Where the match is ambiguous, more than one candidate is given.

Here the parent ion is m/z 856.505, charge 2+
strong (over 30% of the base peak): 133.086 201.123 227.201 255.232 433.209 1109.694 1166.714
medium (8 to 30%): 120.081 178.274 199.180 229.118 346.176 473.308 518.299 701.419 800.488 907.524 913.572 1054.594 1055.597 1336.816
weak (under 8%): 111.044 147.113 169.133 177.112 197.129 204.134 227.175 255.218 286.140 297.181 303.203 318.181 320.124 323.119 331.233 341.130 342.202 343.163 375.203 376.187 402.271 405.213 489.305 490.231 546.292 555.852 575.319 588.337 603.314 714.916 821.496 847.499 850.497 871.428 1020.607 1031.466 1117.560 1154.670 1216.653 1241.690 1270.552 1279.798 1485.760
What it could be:
  DIFGLGPVLVLDAAALK 99%
PTMs: none | Calculated monoisotopic mass: 1710.9920 Da | Backbone bonds with an ion: 13 of 16 | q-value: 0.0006 | Protein match: Interferon-related developmental regulator 2 (Ifrd2, Q9D8U0)
Fragment annotation: 120.081 = Imm-F, 147.113 = y1, 169.133 = PV-CO internal, 197.129 = PV internal, 201.123 = a2, 229.118 = b2, 318.181 = IFG internal, 331.233 = y3, 375.203 = FGLG internal, 376.187 = b3, 402.271 = y4, 405.213 = a4, 433.209 = b4, 473.308 = y5, 518.299 = a5, 546.292 = b5, 575.319 = a6, 588.337 = y6, 603.314 = b6, 701.419 = y7, 800.488 = y8, 847.499 = parent-H2O^2, 913.572 = y9, 1109.694 = y11, 1166.714 = y12, 1279.798 = y13, 1336.816 = y14
Another precursor seems to contribute: LLDESVFSAFLSVVGK [z=2] - 204.134 = y2, 227.175 = b2, 303.203 = y3, 342.202 = b3, 489.305 = y5, 907.524 = y9, 1054.594 = y10

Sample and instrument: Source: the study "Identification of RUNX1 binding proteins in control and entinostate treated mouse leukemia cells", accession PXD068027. The sample material stems from Mus musculus. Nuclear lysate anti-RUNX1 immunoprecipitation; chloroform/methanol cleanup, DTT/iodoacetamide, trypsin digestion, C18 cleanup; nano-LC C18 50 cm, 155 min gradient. Conditions of this sample: strain: CM+ leukemia cells (Cbfb+/56M, Mx1-Cre+), mixed C57BL/6;129S background; material: leukemia cells, nuclear lysate; health: acute myeloid leukemia; treatment: vehicle (DMSO); time: 24 h; extract: anti-RUNX1 immunoprecipitation. Peptides were produced with trypsin as the protease. The peptide ions were fragmented by HCD; the mass spectrometer was Orbitrap Fusion Lumos.